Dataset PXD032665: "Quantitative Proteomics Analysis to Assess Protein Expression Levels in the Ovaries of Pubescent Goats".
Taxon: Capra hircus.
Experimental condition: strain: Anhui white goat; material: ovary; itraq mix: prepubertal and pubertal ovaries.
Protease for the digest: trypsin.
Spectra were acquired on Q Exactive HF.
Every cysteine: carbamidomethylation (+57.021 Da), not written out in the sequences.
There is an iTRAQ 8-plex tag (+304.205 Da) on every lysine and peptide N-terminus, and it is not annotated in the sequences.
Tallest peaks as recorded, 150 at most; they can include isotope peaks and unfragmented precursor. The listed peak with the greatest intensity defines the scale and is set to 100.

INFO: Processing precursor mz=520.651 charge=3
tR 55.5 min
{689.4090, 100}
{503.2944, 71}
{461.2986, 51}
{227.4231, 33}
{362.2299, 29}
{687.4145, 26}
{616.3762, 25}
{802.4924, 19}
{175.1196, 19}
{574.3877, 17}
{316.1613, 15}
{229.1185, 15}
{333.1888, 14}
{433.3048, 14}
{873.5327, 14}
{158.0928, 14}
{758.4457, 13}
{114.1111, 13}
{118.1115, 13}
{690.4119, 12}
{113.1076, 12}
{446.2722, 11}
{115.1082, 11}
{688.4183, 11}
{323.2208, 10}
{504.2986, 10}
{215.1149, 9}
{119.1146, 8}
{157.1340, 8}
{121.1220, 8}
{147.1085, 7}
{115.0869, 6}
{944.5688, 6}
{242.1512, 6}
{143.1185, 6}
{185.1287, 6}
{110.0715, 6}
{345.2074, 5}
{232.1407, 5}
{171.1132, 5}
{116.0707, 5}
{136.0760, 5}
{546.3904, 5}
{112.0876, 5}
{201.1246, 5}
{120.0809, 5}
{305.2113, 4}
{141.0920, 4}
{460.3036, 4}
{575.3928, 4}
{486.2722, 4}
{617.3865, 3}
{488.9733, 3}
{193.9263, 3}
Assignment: GVIDLAALGITGR
Chance of being right: 0.99
Not ruled out: nothing close
Mods: only the fixed ones
Molecular formula: C62[13C]7H122N19[15N]O20
Theoretical neutral mass: 1558.9349 Da
Bond coverage: 12 of 12
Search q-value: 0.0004
Labelled peaks: 112.0876: imm R-NH3; 113.1076: reporter; 114.1111: reporter; 115.1082: reporter; 118.1115: reporter; 119.1146: reporter; 121.1220: reporter; 143.1185: internal LG-CO; 157.1340: internal LA-CO; 158.0928: y1-NH3; 171.1132: internal LG; 175.1196: y1; 185.1287: internal LA; 201.1246: internal ID-CO; 215.1149: y2-NH3; 229.1185: internal ID; 232.1407: y2; 242.1512: internal ALG; 305.2113: cleaved tag; 316.1613: y3-NH3; 333.1888: y3; 362.2299: b1; 433.3048: a2; 446.2722: y4; 461.2986: b2; 486.2722: y5-NH3; 503.2944: y5; 504.2986: y5 isotope; 546.3904: a3; 574.3877: b3; 575.3928: b3 isotope; 616.3762: y6; 687.4145: y7; 688.4183: y7 isotope; 689.4090: b4; 690.4119: b4 isotope; 758.4457: y8; 802.4924: b5; 873.5327: b6; 944.5688: b7